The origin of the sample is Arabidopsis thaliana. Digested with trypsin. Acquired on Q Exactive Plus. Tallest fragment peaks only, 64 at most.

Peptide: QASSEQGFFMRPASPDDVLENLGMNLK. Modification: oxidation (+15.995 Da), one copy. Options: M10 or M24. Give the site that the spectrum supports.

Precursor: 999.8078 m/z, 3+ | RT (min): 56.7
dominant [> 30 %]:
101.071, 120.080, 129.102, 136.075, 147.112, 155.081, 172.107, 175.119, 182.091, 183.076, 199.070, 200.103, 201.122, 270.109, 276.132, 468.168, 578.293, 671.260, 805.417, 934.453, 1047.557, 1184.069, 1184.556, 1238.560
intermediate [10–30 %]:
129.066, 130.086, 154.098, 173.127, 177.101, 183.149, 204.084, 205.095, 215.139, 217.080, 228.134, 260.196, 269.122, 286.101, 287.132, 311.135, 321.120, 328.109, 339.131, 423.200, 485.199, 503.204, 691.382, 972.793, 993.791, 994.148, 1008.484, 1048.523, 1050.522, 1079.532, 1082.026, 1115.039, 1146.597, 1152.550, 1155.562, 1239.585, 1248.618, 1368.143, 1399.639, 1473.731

ion(s): y(5) at 578.293, y(7) at 805.417 and y(8) at 934.453 | fits: M24 | does not fit: M10. The site is M24, and the peptide is written QASSEQGFFMRPASPDDVLENLGM[+15.9949]NLK.

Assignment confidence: very strong
Ions assigned: 172.107 is a(2), 200.103 is b(2), 120.080 is F immonium, 147.112 is y(1), 199.070 is internal SE-H2O, 129.102 is y(1)-H2O, 578.293 is y(5), 934.453 is y(8), 1184.069 is y(21)^2+, 805.417 is y(7), 182.091 is b(2)-H2O, 183.076 is b(2)-NH3, 671.260 is b(7)-NH3, 270.109 is b(3)-NH3, 101.071 is a(1), 1047.557 is y(9), 994.148 is precursor-NH3^3+, 1239.585 is y(22)-NH3^2+, 177.101 is internal GF-CO, 205.095 is internal GF, 287.132 is b(3), 228.134 is internal NL, 1082.026 is y(19)^2+, 130.086 is y(1)-NH3, 1399.639 is y(25)^2+, 328.109 is internal PDD, 993.791 is precursor-H2O^3+, 1473.731 is y(13), 1008.484 is y(18)^2+, 485.199 is b(5)-H2O, 503.204 is b(5), 260.196 is y(2), 691.382 is y(6), 269.122 is b(3)-H2O, 1155.562 is y(20)^2+, 1146.597 is y(10), 217.080 is internal SE